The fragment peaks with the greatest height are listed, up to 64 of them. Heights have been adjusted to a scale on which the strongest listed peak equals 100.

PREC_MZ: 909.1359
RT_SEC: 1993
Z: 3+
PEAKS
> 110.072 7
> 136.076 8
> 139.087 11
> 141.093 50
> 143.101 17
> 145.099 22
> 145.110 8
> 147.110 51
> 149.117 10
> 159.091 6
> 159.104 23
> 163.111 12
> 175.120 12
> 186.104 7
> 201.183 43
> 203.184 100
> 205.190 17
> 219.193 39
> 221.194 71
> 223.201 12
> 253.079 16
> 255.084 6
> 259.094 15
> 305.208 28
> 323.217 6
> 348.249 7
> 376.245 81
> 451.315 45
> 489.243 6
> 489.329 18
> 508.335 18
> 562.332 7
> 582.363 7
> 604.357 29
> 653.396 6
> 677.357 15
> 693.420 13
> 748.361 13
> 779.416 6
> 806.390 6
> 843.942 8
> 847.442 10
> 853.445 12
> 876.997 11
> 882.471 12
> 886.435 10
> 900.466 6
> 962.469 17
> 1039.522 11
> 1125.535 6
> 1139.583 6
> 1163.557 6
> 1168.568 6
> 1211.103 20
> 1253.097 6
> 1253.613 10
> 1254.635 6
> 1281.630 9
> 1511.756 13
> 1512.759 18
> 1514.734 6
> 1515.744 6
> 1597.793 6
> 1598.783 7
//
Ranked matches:
#1 (itraq8)-AIDQDDYK(itraq8)EWC(cam)GQGK(itraq8) (99%)
Mods: an iTRAQ 8-plex tag on the N-terminus, an iTRAQ 8-plex tag on K8, carbamidomethylation on C11 and an iTRAQ 8-plex tag on K15; Molecular formula: C98[13C]21H185N30[15N]3O37S; Theoretical neutral mass: 2724.3945 Da; Cleavages seen: 12 of 14; Cleavage: one end was not made by the enzyme; Order not fixed by the main ion series: Q4-D5, G12-Q13
Ions assigned: 136.076: imm(Y), 159.091: imm(W), 348.249: a1+, 376.245: b1+, 451.315: y1+, 489.329: b2+, 508.335: y2+, 604.357: b3+, 693.420: y4+, 779.416: b8++, 843.942: b9++, 847.442: b5+, 853.445: y5+, 882.471: y9++, 962.469: b6+, 1039.522: y6+, 1125.535: b7+, 1168.568: y7+

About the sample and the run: The sample material stems from Penaeus vannamei. Sample details: material: hepatopancreas; treatment: white spot syndrome virus infection; time: 12 h post infection. The peptides result from digestion with trypsin. Data were collected on Q Exactive HF.